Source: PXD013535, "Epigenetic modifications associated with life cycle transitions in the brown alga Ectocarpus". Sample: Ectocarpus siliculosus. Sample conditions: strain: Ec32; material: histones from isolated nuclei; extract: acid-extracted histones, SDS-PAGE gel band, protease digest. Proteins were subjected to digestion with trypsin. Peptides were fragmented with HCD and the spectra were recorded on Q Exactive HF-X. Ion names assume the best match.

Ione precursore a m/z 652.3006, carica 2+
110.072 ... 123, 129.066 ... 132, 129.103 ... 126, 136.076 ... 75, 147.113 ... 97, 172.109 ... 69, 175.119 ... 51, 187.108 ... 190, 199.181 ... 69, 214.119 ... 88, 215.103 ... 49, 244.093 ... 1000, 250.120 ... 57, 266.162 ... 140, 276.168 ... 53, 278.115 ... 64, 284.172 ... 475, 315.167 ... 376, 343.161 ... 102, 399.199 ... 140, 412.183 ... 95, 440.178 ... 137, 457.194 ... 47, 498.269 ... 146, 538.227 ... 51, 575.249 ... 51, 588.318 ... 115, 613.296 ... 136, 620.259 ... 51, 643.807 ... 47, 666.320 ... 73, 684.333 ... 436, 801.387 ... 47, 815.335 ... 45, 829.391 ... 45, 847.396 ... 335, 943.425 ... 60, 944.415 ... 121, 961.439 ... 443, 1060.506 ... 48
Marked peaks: 147.113 -> y1+ +K, 284.172 -> y2+ +H, 399.199 -> y3+ +D, 498.269 -> y4+ +V, 613.296 -> y5+ +D, 684.333 -> y6+ +A, 847.396 -> y7+ +Y, 961.439 -> y8+ +N, 1060.506 -> y9+ +V, 129.066 -> b2+ +AG, 244.093 -> b3+ +D, 343.161 -> b4+ +V, 129.103 -> y1-H2O+, 266.162 -> y2-H2O+, 666.320 -> y6-H2O+, 829.391 -> y7-H2O+, 943.425 -> y8-H2O+, 944.415 -> y8-NH3+, 440.178 -> b5-NH3+, 315.167 -> a4+, 187.108 -> int. DV-CO, 214.119 -> int. VN, 215.103 -> int. DV, 250.120 -> int. NY-CO, 278.115 -> int. NY, 110.072 -> imm(H), 136.076 -> imm(Y)
Possible peptides:
#1 AGDVNYADVDHK: 99%
Mods: none
Elemental formula: C55H82N16O21
Calculated monoisotopic mass: 1302.5840 Da
Mass error: +2.0 ppm
Source protein: RRM domain-containing protein (Esi_0053_0089, D8LPT5)
Location: 217-228
Taxon: Ectocarpus siliculosus
Order taken from the database: A1-G2